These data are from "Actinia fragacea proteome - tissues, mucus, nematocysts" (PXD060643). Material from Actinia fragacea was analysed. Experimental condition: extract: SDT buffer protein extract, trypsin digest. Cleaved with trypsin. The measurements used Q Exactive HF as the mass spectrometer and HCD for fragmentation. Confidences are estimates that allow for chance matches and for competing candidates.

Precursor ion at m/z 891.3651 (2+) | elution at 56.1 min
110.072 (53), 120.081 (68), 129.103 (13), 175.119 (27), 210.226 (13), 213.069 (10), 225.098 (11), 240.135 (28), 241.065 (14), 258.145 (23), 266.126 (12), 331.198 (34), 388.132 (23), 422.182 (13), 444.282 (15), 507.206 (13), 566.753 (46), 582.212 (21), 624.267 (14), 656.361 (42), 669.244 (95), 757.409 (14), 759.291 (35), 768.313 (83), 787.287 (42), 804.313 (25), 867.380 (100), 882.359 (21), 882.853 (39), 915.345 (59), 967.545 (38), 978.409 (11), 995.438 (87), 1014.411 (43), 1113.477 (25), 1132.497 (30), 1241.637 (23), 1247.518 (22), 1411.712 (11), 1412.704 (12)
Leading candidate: C[Pyro-carbamidomethyl]PFFDHQVVSC[Carbamidomethyl]SC[Carbamidomethyl]R
Assignment confidence: medium, 75%
Observed mass: 1780.716 Da
Fragment assignments:
y_1+ 175.119
y_3+ 422.182
y_4+ 582.212
y_5+ 669.244
y_6+ 768.313
y_7+ 867.380
y_8+ 995.438
y_9+ 1132.497
y_9++ 566.753
y_10+ 1247.518
y_10++ 624.267
b_2+ 241.065
b_3+ 388.132
b_6+ 787.287
b_7+ 915.345
b_8+ 1014.411
b_9+ 1113.477
b_13++ 804.313
y_8-NH3+ 978.409
a_2+ 213.069
a_6+ 759.291
p-H2O++ 882.359
p-NH3++ 882.853
int(HQ) 266.126
imm(H) 110.072
imm(F) 120.081